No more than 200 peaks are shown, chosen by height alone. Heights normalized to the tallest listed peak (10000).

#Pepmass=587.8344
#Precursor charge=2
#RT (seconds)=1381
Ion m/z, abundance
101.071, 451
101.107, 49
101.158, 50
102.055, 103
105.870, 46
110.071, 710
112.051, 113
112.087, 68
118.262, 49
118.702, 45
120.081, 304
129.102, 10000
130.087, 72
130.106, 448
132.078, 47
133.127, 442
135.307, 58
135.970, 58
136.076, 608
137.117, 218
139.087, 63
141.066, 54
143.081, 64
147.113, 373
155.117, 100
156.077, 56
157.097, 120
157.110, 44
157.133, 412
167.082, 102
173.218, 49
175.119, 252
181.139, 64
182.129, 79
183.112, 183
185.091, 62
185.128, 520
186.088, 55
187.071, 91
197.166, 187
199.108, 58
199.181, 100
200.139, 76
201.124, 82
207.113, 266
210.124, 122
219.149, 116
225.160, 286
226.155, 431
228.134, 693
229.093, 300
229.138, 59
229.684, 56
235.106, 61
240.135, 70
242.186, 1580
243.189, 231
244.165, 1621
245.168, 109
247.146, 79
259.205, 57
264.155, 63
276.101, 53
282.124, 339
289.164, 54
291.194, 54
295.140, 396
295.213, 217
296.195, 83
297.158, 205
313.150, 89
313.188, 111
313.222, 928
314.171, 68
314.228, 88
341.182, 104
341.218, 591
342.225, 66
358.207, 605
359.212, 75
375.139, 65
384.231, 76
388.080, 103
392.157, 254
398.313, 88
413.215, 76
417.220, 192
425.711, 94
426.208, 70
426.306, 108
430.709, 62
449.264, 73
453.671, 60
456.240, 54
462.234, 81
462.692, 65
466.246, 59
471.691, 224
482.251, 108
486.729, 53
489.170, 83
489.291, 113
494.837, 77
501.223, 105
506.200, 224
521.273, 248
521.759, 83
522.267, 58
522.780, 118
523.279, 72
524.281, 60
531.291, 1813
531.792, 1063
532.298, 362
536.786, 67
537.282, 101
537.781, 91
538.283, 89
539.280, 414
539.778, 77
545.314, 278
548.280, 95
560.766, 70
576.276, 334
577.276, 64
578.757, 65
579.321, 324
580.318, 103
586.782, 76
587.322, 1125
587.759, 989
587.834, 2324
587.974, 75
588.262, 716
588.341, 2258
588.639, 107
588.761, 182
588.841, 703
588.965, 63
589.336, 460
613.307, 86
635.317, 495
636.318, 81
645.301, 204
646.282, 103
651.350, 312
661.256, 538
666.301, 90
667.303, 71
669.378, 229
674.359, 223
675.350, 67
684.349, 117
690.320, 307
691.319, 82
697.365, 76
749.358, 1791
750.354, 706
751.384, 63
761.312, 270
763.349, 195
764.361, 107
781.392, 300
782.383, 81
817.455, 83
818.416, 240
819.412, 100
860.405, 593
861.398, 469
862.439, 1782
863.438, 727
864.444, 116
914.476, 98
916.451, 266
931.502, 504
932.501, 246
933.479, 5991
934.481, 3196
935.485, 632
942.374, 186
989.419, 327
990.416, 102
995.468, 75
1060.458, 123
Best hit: LKAINNYNPK
Probability: 99%
Molecular formula: C53H87N15O15; Theoretical neutral mass: 1173.6506 Da; Mass error: +3.1 ppm; Share of listed intensity explained: 68%; Bond coverage: 9 of 9; Source protein: YTH domain-containing family protein 3 (YTHDF3, Q7Z739); Stretches of unproven order: none
Identified fragments: y1-H2O 129.102, y8 933.479, y8 13C 934.481, parent^2 587.834, parent^2 13C 588.341, y9^2 531.291, y6 749.358, y7 862.439, y2 244.165, b2 242.186, y9^2 13C 531.792, b3 313.222, y7 13C 863.438, parent^2 13C2 588.841, internal IN 228.134, y8 13C2 935.485, imm(Y) 136.076, y3 358.207, internal AI 185.128, b8 931.502, y5 635.317, y1-H2O 13C 130.106, y2-H2O 226.155, internal AI-CO 157.133, y1 147.113, y9^2 13C2 532.298, parent-NH3^2 579.321, internal NN 229.093, b2-NH3 225.160, y8-NH3 916.451, internal NNY 392.157, y4 521.273, b8 13C 932.501, b2 13C 243.189, internal NNYN 506.200, b3-H2O 295.213, y9-NH3^2 522.780, y7 13C2 864.444, y2 13C 245.168, b4 426.306, y3-NH3 341.182, b8-NH3 914.476, a4 398.313, b3 13C 314.228, b7 817.455, b3-NH3 296.195, y5 13C 636.318, internal KA 200.139, internal AINN 413.215, y3 13C 359.212, y9-NH3^2 13C 523.279, y1-NH3 130.087, b8^2 466.246, internal IN 13C 229.138, imm(K) 101.107

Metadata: Sample origin: Homo sapiens. Recorded for this sample: extract: whole proteome; method: triplex SILAC (light/medium/heavy), basic reversed-phase fractionation, Q Exactive; silac mix: light DMSO, medium lenalidomide 1 uM, heavy lenalidomide 10 uM; fraction: 01. The protease used was trypsin. Precursors were fragmented using HCD.